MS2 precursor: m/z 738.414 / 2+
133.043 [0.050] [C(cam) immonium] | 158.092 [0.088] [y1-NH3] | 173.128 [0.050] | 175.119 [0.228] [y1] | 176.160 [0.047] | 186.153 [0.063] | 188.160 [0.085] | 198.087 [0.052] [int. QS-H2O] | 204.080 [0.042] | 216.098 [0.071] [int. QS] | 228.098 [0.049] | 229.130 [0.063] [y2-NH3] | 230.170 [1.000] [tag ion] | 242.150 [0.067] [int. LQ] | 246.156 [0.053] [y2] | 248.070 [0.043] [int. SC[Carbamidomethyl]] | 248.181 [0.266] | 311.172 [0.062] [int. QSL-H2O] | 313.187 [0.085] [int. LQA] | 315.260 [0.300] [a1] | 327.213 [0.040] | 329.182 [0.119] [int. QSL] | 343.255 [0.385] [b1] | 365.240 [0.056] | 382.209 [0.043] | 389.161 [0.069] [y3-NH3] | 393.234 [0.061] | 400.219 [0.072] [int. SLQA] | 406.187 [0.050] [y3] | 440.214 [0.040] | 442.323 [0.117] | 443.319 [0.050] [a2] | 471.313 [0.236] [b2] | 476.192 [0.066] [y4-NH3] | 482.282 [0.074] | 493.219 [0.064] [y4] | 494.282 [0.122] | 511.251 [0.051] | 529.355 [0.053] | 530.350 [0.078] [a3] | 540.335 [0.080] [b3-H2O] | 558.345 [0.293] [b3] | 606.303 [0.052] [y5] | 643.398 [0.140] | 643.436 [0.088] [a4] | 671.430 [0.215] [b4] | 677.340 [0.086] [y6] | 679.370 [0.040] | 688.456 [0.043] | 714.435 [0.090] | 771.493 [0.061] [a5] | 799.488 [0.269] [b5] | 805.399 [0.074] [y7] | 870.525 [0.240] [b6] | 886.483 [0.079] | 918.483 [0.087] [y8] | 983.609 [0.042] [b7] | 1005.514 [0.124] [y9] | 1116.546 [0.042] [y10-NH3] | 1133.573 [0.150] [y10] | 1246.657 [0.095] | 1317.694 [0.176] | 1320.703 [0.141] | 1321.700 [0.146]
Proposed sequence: [TMT6plex]-LQSLQALSC[Carbamidomethyl]AR
P(correct): 0.99
PTMs: a TMT 6/10/11-plex tag on the N-terminus and carbamidomethylation on C9
Calculated monoisotopic mass: 1474.8129 Da
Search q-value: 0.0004

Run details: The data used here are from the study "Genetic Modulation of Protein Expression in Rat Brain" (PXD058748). Sample from Rattus norvegicus. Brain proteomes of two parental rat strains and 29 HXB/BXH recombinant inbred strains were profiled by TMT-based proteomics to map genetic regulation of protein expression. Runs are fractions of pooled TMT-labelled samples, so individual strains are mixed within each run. Recorded for this sample: material: whole brain. Protease: trypsin. Which instrument and fragmentation? Orbitrap Fusion and HCD.